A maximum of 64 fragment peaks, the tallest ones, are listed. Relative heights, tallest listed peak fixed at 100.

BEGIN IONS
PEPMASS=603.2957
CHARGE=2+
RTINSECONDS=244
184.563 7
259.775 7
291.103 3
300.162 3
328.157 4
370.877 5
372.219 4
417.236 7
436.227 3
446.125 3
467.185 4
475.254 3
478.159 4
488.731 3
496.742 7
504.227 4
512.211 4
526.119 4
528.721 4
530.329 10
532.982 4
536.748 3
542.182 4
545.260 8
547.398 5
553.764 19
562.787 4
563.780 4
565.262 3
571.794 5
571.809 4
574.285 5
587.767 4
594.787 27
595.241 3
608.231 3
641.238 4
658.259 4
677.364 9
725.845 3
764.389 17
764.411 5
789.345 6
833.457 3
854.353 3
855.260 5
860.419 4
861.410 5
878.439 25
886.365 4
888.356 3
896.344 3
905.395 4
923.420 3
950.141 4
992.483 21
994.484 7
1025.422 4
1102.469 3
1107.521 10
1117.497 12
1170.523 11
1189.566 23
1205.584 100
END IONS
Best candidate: VNNNSM(+15.99)LNVGK
Reliability: firm, 99%
Modified residues: oxidation on M6
Formula: C48H84N16O18S
Theoretical neutral mass: 1204.5870 Da
Precursor mass error: -8.4 ppm
Bonds covered: 7 of 10
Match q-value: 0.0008
Measured neutral mass: 1204.577 Da
Specificity: one end was not made by the enzyme
Marked peaks:
300.162: a3
328.157: b3
496.742: y9++
512.211: b5-NH3
530.329: y5
545.260: y10-NH3++
553.764: y10++
594.787: precursor-NH3++
658.259: b6-H2O
677.364: y6
764.389: y7
789.345: b7
860.419: y8-H2O
861.410: y8-NH3
878.439: y8
886.365: b8-NH3
992.483: y9
1205.584: precursor

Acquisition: Digestion was done with trypsin. Data were collected with CID fragmentation on timsTOF Pro.